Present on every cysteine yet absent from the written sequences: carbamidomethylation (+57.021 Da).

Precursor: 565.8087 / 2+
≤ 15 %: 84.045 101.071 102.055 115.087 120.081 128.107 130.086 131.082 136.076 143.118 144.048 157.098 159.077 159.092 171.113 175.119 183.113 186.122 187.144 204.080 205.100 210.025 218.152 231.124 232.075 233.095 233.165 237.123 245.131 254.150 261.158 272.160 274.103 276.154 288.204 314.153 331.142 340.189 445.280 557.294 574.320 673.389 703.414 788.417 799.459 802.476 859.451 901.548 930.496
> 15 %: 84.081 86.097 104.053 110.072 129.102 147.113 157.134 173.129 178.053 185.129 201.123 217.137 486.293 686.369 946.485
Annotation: 84.045 is imm E-18, 84.081 is imm K-17, 86.097 is imm L/I, 102.055 is imm E, 129.102 is y1-18, 130.086 is y1-17, 131.082 is internal-SA-28, 147.113 is y1, 157.134 is a2, 159.077 is internal-SA, 185.129 is b2, 201.123 is y2-17, 218.152 is y2, 254.150 is b3-18, 272.160 is b3, 274.103 is internal-SAD, 445.280 is y4, 557.294 is b6, 574.320 is y5, 673.389 is y6, 788.417 is y7, 859.451 is y8, 946.485 is y9
Matches:
  ALSADVENLAK: 0.99
Formula: C48H83N13O18 | Monoisotopic mass: 1129.5979 Da | Precursor mass error: +4.4 ppm | Matched intensity: 53% | Bond coverage: 8 of 10 | Taxon: Nematostella vectensis | Precursor neutral mass: 1129.603 Da | Order taken from the database: A1-L2, N8-L9

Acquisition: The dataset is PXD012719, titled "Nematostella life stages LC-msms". Sample species: Nematostella vectensis. Proteolysis was carried out with trypsin. MS2 spectra: HCD, acquired on Q Exactive.